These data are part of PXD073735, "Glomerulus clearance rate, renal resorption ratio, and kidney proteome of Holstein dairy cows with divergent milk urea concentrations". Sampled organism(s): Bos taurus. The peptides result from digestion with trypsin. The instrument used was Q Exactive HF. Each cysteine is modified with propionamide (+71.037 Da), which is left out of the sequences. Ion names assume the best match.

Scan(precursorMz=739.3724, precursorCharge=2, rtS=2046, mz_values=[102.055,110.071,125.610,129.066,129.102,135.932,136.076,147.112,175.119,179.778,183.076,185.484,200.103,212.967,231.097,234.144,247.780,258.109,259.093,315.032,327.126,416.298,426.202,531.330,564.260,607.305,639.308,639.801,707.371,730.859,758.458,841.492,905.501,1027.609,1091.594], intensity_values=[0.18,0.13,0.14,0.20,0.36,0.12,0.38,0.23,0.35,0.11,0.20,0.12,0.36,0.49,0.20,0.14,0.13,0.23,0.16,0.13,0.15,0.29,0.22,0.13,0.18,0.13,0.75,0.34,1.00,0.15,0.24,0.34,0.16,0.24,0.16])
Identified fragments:
  707.371 p-CH4SO^2+
  175.119 y1
  841.492 y7-CH4SO
  416.298 y3
  758.458 y6
  258.109 b3
  129.066 b2
  102.055 immonium E
  905.501 y7
  1091.594 y9
  730.859 p-NH3^2+
  531.330 y4
ID: AGEESVM(+15.99)NLDKLR
Match confidence: high, 99%
Mods: oxidation on M7 | Formula: C60H104N18O23S | Intensity explained: 39% | Protein: Succinate dehydrogenase [ubiquinone] flavoprotein subunit, mitochondrial (SDHA, P31039) | Species: Bos taurus | Stretches of unproven order: A1-G2, S5-V6, N8-L9, K11-L12